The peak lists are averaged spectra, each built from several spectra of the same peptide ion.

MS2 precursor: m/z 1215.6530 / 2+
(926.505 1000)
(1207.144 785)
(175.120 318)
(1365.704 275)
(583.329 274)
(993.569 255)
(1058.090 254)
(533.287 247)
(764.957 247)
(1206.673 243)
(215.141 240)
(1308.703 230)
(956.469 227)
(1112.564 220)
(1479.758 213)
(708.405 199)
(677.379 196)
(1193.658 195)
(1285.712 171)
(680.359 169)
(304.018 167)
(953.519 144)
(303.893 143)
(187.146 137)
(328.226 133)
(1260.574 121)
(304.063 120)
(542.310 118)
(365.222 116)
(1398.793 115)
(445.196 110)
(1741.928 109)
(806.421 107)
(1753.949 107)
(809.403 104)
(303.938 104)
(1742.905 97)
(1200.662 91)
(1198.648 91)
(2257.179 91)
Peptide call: SVEELNTELLNLLREQFNLR
Reliability: probable, 90%
PTMs: none
Elemental formula: C106H176N30O35
Share of listed intensity explained: 32%
Source protein: Large ribosomal subunit protein uL29 (rpmC, P0A7M6)
Peak identities:
(926.505 1000) = unassigned
(1207.144 785) = prec-17^2
(175.120 318) = y1
(1365.704 275) = unassigned
(583.329 274) = unassigned
(993.569 255) = y16^2
(1058.090 254) = y17^2
(533.287 247) = unassigned
(764.957 247) = y12^2
(1206.673 243) = unassigned
(215.141 240) = unassigned
(1308.703 230) = unassigned
(956.469 227) = unassigned
(1112.564 220) = unassigned
(1479.758 213) = unassigned
(708.405 199) = unassigned
(677.379 196) = y5
(1193.658 195) = unassigned
(1285.712 171) = y10-17
(680.359 169) = unassigned
(304.018 167) = unassigned
(953.519 144) = unassigned
(303.893 143) = unassigned
(187.146 137) = unassigned
(328.226 133) = unassigned
(1260.574 121) = unassigned
(304.063 120) = unassigned
(542.310 118) = unassigned
(365.222 116) = unassigned
(1398.793 115) = y11-17
(445.196 110) = b4
(1741.928 109) = unassigned
(806.421 107) = y6
(1753.949 107) = b15
(809.403 104) = unassigned
(303.938 104) = unassigned
(1742.905 97) = unassigned
(1200.662 91) = unassigned
(1198.648 91) = unassigned
(2257.179 91) = unassigned

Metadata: Origin (species): Escherichia coli. Which fragmentation method? HCD.